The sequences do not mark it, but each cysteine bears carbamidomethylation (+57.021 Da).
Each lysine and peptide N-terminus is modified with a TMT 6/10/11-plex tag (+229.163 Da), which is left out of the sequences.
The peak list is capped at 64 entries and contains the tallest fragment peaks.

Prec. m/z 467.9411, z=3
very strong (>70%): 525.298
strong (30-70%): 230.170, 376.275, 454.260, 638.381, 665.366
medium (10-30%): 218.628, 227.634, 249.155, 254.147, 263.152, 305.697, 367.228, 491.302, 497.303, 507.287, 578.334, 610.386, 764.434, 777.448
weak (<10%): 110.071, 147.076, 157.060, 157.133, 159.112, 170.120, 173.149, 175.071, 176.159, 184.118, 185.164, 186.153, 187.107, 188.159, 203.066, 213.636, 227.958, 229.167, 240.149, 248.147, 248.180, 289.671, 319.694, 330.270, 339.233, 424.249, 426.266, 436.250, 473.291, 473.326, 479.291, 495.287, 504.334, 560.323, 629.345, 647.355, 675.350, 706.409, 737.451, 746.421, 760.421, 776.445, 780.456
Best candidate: HSAIVSSDK 0.99
Mods: only the fixed ones
Monoisotopic mass: 1400.8029 Da
Mass error: -1.0 ppm
Explained intensity: 85%
Cleavages seen: 8 of 8
Source protein: non-specific serine/threonine protein kinase (sti, M9PI41)
Position in protein: 1659-1667
Taxon: Drosophila melanogaster
Measured neutral mass: 1400.801 Da
Stretches of unproven order: none
Explained peaks:
525.298 b3
665.366 y4
638.381 b4
376.275 y1
454.260 b2
230.170 intact tag
578.334 y3
491.302 y2
227.634 b2++
263.152 b3++
367.228 b1
218.628 b2-H2O++
497.303 a3
507.287 b3-H2O
254.147 b3-H2O++
764.434 y5
610.386 a4
436.250 b2-H2O
147.076 internal SS-CO
184.118 b1++
175.071 internal SS
647.355 y4-H2O
159.112 internal VS-CO
319.694 b4++
426.266 a2
737.451 b5
157.060 internal SS-H2O
187.107 internal VS
339.233 a1
110.071 imm H
746.421 y5-H2O
560.323 y3-H2O
203.066 internal SD
473.291 y2-H2O
289.671 y3++

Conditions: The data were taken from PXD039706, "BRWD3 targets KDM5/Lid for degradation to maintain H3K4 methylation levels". organism=Drosophila melanogaster. The sample: material: embryos; time: 18-24 h after egg laying; extract: anti-HA immunoprecipitation; mixed conditions: BRWD3-HA IP and Oregon-R control IP, 3 replicates each. Protein digestion was performed with trypsin. Fragmentation was carried out by HCD, with Orbitrap Fusion as the instrument.